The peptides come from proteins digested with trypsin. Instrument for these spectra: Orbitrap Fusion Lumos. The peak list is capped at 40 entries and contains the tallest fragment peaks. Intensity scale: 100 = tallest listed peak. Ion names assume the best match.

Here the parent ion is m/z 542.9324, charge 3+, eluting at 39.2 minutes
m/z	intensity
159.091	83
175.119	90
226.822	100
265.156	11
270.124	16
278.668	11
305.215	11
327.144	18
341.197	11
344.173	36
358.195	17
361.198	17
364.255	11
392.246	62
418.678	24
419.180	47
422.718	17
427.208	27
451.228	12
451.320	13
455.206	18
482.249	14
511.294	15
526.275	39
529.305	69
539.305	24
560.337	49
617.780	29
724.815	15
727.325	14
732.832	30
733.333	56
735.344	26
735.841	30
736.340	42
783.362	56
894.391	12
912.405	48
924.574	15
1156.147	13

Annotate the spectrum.
175.119 y1, 783.362 y7, 912.405 y8, 392.246 b1, 529.305 b2, 265.156 b2++, 358.195 b3++, 422.718 b4++, 451.228 b5++, 894.391 y8-H2O, 511.294 b2-H2O, 364.255 a1, 159.091 imm. W, 305.215 whole tag

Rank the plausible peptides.
[TMTpro]-SHWEGYETGTR
Estimated probability: 0.99

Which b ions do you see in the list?
b1, b2, b3, b4 and b5.